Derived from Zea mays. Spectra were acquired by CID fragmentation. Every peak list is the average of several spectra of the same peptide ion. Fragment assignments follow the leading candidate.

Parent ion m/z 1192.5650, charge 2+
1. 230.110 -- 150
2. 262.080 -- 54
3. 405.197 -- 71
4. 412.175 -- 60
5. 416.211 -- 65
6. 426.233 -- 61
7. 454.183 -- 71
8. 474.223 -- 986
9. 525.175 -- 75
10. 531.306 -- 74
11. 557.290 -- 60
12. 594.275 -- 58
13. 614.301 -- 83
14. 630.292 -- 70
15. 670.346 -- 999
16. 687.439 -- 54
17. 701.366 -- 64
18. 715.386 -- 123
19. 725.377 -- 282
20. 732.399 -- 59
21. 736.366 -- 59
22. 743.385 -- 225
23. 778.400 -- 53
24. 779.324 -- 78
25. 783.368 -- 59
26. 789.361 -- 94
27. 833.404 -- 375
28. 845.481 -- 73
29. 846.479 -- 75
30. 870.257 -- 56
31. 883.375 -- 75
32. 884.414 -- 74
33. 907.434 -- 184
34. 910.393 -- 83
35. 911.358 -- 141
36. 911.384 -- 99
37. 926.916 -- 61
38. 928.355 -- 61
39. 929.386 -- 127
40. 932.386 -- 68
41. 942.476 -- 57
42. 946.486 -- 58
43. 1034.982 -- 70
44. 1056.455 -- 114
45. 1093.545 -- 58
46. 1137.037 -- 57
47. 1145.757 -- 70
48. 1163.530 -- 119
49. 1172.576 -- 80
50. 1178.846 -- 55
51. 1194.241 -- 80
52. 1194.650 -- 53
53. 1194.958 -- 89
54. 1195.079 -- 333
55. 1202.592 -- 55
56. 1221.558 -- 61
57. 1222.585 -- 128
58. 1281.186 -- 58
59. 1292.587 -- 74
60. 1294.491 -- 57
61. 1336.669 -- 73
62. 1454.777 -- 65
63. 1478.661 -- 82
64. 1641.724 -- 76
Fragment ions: b5-H2O (412.175), y4 (474.223), b7 (630.292), y6 (670.346), a8 (715.386), b8-H2O (725.377), b8 (743.385), y7 (833.404), y8 (946.486), y18 2+ (1034.982), y10 (1163.530), b11 (1221.558), y11 (1292.587), y12 (1478.661), y13 (1641.724)
Candidate peptides:
#1 SVEGGSLLYWEGC(cam)LYPVPDSR, 0.99
PTMs: carbamidomethylation on C13; Molecular formula: C107H158N26O34S; Share of listed intensity explained: 48%; Bonds covered: 10 of 20; Stretches of unproven order: S1-E3, G4-L7, G12-C13, P16-V17, P18-R21